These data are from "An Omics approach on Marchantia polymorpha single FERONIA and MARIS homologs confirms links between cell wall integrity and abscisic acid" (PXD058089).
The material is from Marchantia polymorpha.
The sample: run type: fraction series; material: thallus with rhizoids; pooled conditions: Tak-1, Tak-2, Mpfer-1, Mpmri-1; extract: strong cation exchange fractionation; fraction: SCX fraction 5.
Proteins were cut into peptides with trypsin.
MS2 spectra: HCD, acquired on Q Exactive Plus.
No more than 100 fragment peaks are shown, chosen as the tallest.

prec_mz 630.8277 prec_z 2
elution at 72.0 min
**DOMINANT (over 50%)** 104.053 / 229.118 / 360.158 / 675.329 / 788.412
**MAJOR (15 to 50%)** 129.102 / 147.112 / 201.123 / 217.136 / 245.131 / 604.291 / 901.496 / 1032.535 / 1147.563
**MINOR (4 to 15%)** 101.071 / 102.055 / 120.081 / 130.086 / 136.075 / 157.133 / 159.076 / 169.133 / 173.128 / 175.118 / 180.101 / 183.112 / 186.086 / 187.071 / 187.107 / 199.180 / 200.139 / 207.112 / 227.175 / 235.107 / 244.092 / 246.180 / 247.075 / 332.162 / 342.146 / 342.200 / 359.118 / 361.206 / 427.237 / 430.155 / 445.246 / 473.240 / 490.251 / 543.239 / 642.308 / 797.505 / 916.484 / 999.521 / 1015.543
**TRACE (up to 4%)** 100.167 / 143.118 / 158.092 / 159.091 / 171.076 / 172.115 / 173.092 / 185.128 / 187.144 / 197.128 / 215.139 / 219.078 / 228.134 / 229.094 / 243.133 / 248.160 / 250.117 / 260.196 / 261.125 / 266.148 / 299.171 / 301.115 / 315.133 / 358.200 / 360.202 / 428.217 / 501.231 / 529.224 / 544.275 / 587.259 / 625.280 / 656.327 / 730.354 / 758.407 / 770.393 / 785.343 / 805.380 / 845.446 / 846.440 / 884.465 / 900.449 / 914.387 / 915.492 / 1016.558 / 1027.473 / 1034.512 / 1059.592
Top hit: IDMILANEDVK, probability 99%
Molecular formula: C54H93N13O19S
Share of listed intensity explained: 71%
Cleavages seen: 10 of 10
Precursor neutral mass: 1259.641 Da
Stretches of unproven order: none
Peak annotations:
788.412  y7+
104.053  immonium M
360.158  b3+
229.118  b2+
675.329  y6+
217.136  int. MI-CO
901.496  y8+
201.123  a2+
1147.563  y10+
1032.535  y9+
147.112  y1+
604.291  y5+
129.102  y1-H2O+
245.131  int. MI
473.240  b4+
246.180  y2+
130.086  y1-NH3+
445.246  a4+
361.206  y3+
244.092  int. NE
199.180  int. IL-CO
247.075  int. DM
490.251  y4+
157.133  int. LA-CO
430.155  int. ANED
332.162  a3+
186.086  int. AN
227.175  int. IL
342.146  b3-H2O+
102.055  immonium E
359.118  int. NED
900.449  b8+
884.465  y8-NH3+
185.128  int. LA
219.078  int. DM-CO
299.171  int. LAN
158.092  int. AN-CO